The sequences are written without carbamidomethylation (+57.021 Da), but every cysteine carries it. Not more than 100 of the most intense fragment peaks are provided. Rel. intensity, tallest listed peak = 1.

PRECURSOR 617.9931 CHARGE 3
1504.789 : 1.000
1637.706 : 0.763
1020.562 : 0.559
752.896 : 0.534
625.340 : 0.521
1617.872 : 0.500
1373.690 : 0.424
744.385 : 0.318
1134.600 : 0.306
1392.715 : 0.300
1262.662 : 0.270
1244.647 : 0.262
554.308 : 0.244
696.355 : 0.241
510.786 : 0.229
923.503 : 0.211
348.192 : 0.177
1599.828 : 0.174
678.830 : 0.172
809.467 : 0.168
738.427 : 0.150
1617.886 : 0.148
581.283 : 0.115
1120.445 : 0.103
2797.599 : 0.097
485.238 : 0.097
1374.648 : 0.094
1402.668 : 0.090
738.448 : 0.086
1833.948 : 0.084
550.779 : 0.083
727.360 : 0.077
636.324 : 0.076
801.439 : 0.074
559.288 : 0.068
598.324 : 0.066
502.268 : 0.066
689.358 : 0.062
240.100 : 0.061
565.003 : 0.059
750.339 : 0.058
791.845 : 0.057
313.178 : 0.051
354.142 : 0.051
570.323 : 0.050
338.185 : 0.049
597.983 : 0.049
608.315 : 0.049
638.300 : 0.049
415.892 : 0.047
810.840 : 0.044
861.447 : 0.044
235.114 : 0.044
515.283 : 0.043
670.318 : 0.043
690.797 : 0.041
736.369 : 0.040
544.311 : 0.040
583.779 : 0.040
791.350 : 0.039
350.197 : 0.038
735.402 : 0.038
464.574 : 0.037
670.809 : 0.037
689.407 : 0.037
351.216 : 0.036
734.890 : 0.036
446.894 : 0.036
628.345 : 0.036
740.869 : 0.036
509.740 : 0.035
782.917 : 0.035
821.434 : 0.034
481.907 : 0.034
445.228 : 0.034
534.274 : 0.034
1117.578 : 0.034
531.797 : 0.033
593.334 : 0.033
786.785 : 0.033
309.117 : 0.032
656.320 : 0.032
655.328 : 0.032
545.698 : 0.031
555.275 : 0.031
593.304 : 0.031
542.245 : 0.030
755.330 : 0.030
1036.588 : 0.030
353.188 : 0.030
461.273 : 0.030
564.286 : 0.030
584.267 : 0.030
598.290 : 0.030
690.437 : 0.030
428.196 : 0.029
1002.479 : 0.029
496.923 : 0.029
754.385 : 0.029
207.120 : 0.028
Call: SFILEQNPNALAHLER 99%
Elemental formula: C82H130N24O25; Calculated mass: 1850.9639 Da; Explained intensity: 57%; Bond coverage: 11 of 15
Annotated peaks: 313.178: y5^2+, 348.192: b3, 461.273: b4, 485.238: int. LEQN, 502.268: y9-NH3^2+, 510.786: y9^2+, 554.308: y4, 559.288: y10-NH3^2+, 608.315: y5-NH3, 625.340: y5, 696.355: y12^2+, 738.427: y6, 744.385: y13-NH3^2+, 752.896: y13^2+, 809.467: y7, 923.503: y8, 1020.562: y9, 1117.578: y10-NH3, 1134.600: y10, 1244.647: y11-H2O, 1262.662: y11, 1373.690: y12-H2O, 1504.789: y13, 1617.872: y14

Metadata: In terms of species, the sample is from Adineta vaga. The sample: material: whole animal soluble protein extract. The protease used was trypsin. Mass spectrometer: timsTOF Pro.